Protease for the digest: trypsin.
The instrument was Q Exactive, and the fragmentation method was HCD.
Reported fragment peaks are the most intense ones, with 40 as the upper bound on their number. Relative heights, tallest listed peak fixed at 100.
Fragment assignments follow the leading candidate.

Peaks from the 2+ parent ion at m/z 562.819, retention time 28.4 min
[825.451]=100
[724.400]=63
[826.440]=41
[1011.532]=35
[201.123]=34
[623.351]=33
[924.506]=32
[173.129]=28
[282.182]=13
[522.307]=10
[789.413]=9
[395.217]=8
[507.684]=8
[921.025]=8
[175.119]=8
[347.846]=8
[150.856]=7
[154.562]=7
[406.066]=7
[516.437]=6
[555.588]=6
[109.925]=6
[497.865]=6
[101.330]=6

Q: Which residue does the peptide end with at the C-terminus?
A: Arginine, R.

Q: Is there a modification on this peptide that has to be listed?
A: None to report.

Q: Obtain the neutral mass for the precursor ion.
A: It is 1123.623 Da, since (m/z − 1.00728) × 2 gives that value.

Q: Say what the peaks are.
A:
| m/z | ion |
|---|---|
| 175.119 | y1 +R |
| 522.307 | y4 +FVT |
| 623.351 | y5 +T |
| 724.400 | y6 +T |
| 825.451 | y7 +T |
| 924.506 | y8 +V |
| 1011.532 | y9 +S |
| 201.123 | b2 +LS |
| 282.182 | b3-H2O |
| 173.129 | a2 |

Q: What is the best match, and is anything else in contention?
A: LSVTTTFVTR (very high)